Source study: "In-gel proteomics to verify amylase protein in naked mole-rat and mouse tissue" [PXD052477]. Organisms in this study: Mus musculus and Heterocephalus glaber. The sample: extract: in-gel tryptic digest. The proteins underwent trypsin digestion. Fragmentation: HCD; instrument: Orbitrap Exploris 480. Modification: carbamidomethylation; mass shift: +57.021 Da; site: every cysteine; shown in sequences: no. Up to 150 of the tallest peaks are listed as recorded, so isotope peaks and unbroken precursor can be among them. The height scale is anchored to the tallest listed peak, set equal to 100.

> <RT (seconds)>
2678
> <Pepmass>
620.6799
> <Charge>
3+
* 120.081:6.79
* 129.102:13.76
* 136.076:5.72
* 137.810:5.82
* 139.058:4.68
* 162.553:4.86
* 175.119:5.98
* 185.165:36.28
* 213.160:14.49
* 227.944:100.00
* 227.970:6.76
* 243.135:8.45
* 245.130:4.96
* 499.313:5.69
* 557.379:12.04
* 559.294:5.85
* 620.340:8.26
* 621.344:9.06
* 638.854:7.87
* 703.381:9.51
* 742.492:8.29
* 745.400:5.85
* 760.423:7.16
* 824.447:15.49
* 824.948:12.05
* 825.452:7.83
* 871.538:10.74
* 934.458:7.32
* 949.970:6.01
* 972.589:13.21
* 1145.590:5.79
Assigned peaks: 175.119 y1 | 185.165 a2 | 213.160 b2 | 557.379 y5 | 638.854 y11 2+ | 703.381 y12 2+ | 742.492 y7 | 824.447 y14 2+ | 824.948 y14 2+ isotope | 825.452 y14 2+ 2nd isotope | 871.538 y8 | 972.589 y9
Rank 1: VIELENW[Trp->Kynurenin]TEGKGLIVR
ID confidence: probable
PTMs: oxidation to kynurenine on W7; Precursor neutral mass: 1859.018 Da; Stretches of unproven order: V1-I2, E3-L4, N6-W7, G10-K11, G12-V15